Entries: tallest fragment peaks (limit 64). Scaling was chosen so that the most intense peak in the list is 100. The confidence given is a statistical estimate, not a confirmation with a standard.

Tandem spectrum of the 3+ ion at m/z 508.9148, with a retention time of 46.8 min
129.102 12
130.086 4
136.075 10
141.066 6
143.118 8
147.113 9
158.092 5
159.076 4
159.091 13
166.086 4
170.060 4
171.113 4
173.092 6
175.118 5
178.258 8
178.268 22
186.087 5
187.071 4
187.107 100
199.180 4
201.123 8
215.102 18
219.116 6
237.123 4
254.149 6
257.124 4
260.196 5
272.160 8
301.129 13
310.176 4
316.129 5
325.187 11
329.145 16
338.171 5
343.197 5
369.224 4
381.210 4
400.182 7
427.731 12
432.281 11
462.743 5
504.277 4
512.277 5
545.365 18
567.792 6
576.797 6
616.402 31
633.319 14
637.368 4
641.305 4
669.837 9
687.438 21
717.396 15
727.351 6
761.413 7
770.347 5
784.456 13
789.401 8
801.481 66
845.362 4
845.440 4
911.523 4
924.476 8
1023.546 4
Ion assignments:
136.075,immonium Y
158.092,y1-NH3
159.076,a2
159.091,immonium W
175.118,y1
187.071,b2
381.210,y6++
462.743,y7++
504.277,y4
512.277,y8++
567.792,y9-H2O++
576.797,y9++
633.319,y5
669.837,y10++
727.351,y11++
761.413,y6
924.476,y7
1023.546,y8
Assignment: ADWEVYKEEISR
Certainty: almost certain
Error: -2.0 ppm; Explained intensity: 18%; Cleavages seen: 9 of 11; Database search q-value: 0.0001; Observed mass: 1523.723 Da; Residues the ladder does not order: E9-S11

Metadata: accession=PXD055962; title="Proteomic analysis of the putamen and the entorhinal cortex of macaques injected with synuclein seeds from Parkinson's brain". Conditions of this sample: organism: Papio (baboon). Cleavage enzyme: trypsin. Acquisition: HCD on Orbitrap Fusion Lumos.